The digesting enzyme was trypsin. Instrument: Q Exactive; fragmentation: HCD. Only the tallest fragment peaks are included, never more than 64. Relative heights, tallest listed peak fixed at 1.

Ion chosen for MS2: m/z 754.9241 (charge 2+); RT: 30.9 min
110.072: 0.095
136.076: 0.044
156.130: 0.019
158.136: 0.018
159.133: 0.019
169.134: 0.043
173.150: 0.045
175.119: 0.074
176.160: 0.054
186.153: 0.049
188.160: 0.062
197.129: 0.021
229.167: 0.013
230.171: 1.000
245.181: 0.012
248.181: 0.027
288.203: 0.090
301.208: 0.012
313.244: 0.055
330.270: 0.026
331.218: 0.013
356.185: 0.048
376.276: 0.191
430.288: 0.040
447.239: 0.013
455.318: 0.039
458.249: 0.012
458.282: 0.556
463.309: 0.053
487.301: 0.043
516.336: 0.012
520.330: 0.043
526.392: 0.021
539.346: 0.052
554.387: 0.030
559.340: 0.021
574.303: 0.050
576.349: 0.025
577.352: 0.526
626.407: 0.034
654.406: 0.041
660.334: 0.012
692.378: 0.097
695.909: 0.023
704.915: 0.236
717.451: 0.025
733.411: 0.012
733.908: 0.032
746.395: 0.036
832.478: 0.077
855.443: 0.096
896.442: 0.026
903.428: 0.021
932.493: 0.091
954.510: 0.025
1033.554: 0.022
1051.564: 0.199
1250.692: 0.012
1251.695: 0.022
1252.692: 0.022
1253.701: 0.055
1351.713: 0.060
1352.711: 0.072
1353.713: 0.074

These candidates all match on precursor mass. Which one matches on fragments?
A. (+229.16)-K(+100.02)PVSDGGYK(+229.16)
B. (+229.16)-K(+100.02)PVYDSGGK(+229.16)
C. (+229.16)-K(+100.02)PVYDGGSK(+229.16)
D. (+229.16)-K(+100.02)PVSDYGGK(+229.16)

C
Matched b and y fragment ions: 7 for A, 9 for B, 11 for C and 6 for D.

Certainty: 90%
Marked peaks: cleaved tag 230.171; b1 458.282; y4 577.352; y8 1051.564; y1 376.276; y5 692.378; y6 855.443; b5 932.493; y2 463.309; Imm-Y 136.076; int. PV-28 169.134; y3 520.330; b3 654.406; a1 430.288; a3 626.407; y7 954.510; y8-18 1033.554; int. PV 197.129; y4-18 559.340